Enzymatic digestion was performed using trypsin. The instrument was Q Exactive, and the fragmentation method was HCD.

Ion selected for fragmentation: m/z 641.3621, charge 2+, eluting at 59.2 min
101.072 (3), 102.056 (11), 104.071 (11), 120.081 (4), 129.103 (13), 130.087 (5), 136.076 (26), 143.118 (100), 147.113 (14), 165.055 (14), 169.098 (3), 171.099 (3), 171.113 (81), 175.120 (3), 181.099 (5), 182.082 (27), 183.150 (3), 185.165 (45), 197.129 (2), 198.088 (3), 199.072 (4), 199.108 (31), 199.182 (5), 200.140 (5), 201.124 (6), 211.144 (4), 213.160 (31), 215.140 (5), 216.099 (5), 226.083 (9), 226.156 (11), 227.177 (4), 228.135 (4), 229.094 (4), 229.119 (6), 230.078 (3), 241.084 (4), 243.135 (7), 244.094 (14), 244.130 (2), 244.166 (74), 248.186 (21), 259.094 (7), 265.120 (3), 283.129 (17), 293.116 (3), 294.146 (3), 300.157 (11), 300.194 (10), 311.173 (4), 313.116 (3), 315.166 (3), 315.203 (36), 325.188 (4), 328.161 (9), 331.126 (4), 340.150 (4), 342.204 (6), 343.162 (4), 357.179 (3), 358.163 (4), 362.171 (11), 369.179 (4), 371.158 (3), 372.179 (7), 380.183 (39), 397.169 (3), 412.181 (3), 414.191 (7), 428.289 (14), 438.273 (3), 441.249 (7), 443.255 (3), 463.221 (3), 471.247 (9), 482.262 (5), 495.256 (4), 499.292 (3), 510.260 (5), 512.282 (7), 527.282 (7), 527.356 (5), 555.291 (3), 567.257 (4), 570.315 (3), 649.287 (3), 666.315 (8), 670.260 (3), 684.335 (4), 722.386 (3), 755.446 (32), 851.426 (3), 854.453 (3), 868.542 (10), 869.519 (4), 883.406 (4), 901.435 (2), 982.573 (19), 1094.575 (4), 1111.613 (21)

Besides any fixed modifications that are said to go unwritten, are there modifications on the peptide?
No, none.

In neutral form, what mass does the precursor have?
Multiplying (m/z − 1.00728) by 2 gives a neutral mass of 1280.710 Da.

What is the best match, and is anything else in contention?
AVENINNVLAPK (99%)

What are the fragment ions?
102.056  E immonium
129.103  y1-H2O
130.087  y1-NH3
143.118  a2
147.113  y1
169.098  internal-AP
171.113  b2
185.165  internal-VL-CO
200.140  internal-NI-CO
201.124  internal-VE-CO
213.160  internal-VL
216.099  internal-EN-CO
226.083  internal-EN-H2O
226.156  y2-H2O
228.135  internal-NI
229.094  internal-NN
229.119  internal-VE
244.094  internal-EN
244.166  y2
300.157  b3
315.203  y3
328.161  internal-NNV
343.162  internal-VEN
357.179  internal-ENI
397.169  b4-NH3
428.289  y4
441.249  internal-INNV
499.292  a5
510.260  b5-NH3
527.282  b5
527.356  y5
755.446  y7
982.573  y9
1111.613  y10

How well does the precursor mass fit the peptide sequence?
Calc. m/z 641.3617, error +0.6 ppm.

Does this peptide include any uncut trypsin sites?
None were missed.

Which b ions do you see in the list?
b2, b3 and b5.

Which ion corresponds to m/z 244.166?
The peak at m/z 244.166 belongs to y2, i.e. the last 2 residues (PK), charge 1+.